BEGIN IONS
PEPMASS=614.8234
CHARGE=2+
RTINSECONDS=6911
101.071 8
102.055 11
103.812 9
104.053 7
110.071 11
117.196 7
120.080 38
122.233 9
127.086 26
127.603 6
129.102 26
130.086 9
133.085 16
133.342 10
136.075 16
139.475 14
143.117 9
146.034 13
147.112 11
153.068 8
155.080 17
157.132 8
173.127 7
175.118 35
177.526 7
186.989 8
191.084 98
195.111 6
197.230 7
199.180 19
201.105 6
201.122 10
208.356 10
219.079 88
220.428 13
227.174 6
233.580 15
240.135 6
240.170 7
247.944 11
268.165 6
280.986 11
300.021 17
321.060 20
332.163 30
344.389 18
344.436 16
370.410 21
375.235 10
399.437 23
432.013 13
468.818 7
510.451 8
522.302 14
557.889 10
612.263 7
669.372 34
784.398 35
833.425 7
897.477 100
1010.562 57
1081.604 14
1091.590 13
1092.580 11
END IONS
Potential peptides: {"M(ox)ALLDFFLSR": 0.99}
Elemental formula: C57H89N13O15S
Monoisotopic mass: 1227.6322 Da
Explained intensity: 54%
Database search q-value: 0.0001
Stretches of unproven order: L8-S9
Fragment assignments: 104.053: imm. M | 120.080: imm. F | 155.080: b2-64 | 173.127: internal-LS-28 | 175.118: y1 | 191.084: a2 | 199.180: internal-LL-28 | 201.122: internal-LS | 219.079: b2 | 227.174: internal-LL | 268.165: b3-64 | 332.163: b3 | 375.235: y3 | 522.302: y4 | 669.372: y5 | 784.398: y6 | 897.477: y7 | 1010.562: y8 | 1081.604: y9

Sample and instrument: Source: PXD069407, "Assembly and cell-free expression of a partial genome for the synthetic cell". Experimental condition: material: cell-free expression reaction (PURE system); time: 16 h at 37 °C; extract: tryptic digest. Digestion was done with trypsin. For these measurements the instrument was Q Exactive.